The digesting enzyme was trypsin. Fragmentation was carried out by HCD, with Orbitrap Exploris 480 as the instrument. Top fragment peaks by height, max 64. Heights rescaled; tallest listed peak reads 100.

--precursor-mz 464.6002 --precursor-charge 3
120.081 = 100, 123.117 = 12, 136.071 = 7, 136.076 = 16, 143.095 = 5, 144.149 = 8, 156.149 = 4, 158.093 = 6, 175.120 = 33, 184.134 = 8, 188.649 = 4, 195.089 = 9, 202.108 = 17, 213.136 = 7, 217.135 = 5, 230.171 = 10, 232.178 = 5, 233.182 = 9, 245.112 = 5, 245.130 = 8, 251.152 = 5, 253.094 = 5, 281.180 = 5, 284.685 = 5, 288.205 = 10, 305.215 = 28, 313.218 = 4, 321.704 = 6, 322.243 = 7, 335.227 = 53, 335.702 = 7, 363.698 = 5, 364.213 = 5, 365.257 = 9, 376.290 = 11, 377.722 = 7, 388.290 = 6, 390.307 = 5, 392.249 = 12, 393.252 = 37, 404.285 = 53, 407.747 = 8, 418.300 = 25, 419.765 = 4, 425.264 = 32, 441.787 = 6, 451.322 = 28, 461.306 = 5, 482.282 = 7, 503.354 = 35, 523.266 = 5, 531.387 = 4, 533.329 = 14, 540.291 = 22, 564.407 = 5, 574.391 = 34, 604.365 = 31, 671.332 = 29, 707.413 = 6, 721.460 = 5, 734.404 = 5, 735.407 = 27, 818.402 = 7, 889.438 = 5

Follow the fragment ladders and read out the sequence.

The precursor sits at m/z 464.6002 with charge 3+, so the neutral mass is 1390.779 Da.

Reading the y ions from the C-terminus, with water plus a proton (19.018) as the start:
y1 175.120: +156.102 = R
y2 288.205: +113.085 = L/I
y3 425.264: +137.059 = H
y4 540.291: +115.027 = D
y5 671.332: +131.041 = M
y6 818.402: +147.070 = F
y7 889.438: +71.036 = A
Delta (MH+ - last y): 502.35 = tentatively V + V, after taking off the terminal +304.21

The b-ion series, read from the N-terminus, with a start of 1.007 (one proton):
b1 404.285: +403.278 = V with the terminal +304.21
b2 503.354: +99.069 = V
b3 574.391: +71.037 = A
b4 721.460: +147.069 = F

[+304.2071]-VVAFMDHIR, calculated mass 1390.772 Da, is the peptide that was matched. The mass differences alone cannot distinguish L from I.

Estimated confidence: 99%
Labelled peaks: y1 (175.12), y2 (288.21), y3 (425.26), y3²⁺ (213.14), y4 (540.29), y5 (671.33), y6 (818.40), y7 (889.44), b1 (404.29), b2 (503.35), b3 (574.39), b4 (721.46), y1-NH3 (158.09), y4-NH3 (523.27), a1 (376.29), internal HI (251.15), internal DH (253.09), Imm-F (120.08), whole tag (305.22)